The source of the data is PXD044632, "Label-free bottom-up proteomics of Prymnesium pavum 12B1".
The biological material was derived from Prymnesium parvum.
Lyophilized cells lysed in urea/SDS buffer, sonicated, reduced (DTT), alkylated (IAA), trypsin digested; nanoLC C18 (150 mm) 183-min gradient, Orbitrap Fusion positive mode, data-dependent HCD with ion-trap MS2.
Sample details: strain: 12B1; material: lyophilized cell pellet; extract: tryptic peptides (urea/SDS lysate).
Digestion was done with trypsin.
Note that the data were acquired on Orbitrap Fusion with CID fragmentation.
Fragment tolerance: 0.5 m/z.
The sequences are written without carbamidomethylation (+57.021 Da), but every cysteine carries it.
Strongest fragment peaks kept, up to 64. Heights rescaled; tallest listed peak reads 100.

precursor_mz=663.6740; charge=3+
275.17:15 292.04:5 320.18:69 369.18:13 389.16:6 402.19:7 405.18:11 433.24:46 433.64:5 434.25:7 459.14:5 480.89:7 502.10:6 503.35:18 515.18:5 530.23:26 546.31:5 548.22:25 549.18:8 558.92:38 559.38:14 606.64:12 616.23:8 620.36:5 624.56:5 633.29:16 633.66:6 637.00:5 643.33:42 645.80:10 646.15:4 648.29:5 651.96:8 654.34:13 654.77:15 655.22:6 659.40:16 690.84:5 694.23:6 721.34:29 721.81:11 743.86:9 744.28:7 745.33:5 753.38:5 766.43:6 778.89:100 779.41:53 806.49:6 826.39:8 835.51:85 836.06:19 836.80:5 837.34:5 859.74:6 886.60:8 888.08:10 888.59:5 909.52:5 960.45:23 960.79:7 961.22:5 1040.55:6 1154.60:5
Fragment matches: 402.19 [y(3) +LNR]; 503.35 [y(4) +T]; 659.40 [y(6) +GV]; 806.49 [y(7) +F]; 960.45 [y(9) +PG]; 480.89 [y(9)²⁺]; 558.92 [y(10)²⁺ +R]; 616.23 [y(11)²⁺ +D]; 721.34 [y(13)²⁺ +LP]; 778.89 [y(14)²⁺ +D]; 835.51 [y(15)²⁺ +I]; 606.64 [y(16)³⁺ +F]; 320.18 [b(3) +DGF]; 433.24 [b(4) +I]; 548.22 [b(5) +D]; 515.18 [b(9)²⁺]; 743.86 [b(14)²⁺]; 530.23 [b(5)-H2O]; 643.33 [b(6)-H2O]; 549.18 [b(5) 13C]
Candidate: DGFIDLPDRPGFGVTLNR
Est. probability: 99%
PTMs: none; Calculated mass: 1988.0116 Da; Precursor mass error: -5.7 ppm; Intensity explained: 60%; Protein match: Mandelate racemase/muconate lactonizing enzyme C-terminal domain-containing protein (AB1Y20_013985, A0AB34IHY1); Location: 383-400; Precursor neutral mass: 1988.000 Da